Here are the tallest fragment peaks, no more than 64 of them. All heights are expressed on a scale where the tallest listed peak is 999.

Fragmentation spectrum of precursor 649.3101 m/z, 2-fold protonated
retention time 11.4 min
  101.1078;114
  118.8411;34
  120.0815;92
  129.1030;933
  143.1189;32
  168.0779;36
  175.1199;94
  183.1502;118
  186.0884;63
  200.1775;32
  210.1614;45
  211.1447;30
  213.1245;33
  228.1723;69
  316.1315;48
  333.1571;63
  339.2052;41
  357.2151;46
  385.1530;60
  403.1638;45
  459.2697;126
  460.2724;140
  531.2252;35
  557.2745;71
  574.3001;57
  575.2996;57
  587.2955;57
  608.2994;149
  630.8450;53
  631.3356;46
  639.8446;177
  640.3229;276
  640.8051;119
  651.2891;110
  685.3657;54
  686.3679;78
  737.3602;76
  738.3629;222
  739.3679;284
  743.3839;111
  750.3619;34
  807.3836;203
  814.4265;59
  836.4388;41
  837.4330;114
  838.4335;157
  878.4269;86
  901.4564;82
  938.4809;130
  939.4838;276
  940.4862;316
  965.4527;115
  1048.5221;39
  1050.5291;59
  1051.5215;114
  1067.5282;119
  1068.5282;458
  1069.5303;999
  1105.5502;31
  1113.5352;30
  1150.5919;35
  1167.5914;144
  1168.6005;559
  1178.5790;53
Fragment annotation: 175.1199 = y(1) +R, 651.2891 = y(6), 750.3619 = y(7) +V, 807.3836 = y(8) +G, 878.4269 = y(9) +A, 965.4527 = y(10) +S, 186.0884 = b(2) +QG, 333.1571 = b(3) +F, 587.2955 = y(6)-CH4SO, 743.3839 = y(8)-CH4SO, 814.4265 = y(9)-CH4SO, 901.4564 = y(10)-CH4SO, 1048.5221 = y(11)-CH4SO, 1105.5502 = y(12)-CH4SO, 168.0779 = b(2)-H2O, 316.1315 = b(3)-NH3, 403.1638 = b(4)-NH3, 531.2252 = b(6)-NH3, 120.0815 = imm F
Candidate sequences:
- QGFSAGVNM(ox)TGGR, 90%
Error: +13.5 ppm
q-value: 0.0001
Residues the ladder does not order: Q1-G2, N8-G12

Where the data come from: The sample derives from Acididesulfobacillus acetoxydans. The sample: strain: DSM 29876; material: cells; medium: anoxic basal medium with glycerol and yeast extract; time: mid-exponential phase; treatment: sulfate as electron acceptor (20 mM sulfate). Proteolysis: trypsin. The instrument in this experiment was Orbitrap Exploris 480; ions were fragmented by HCD.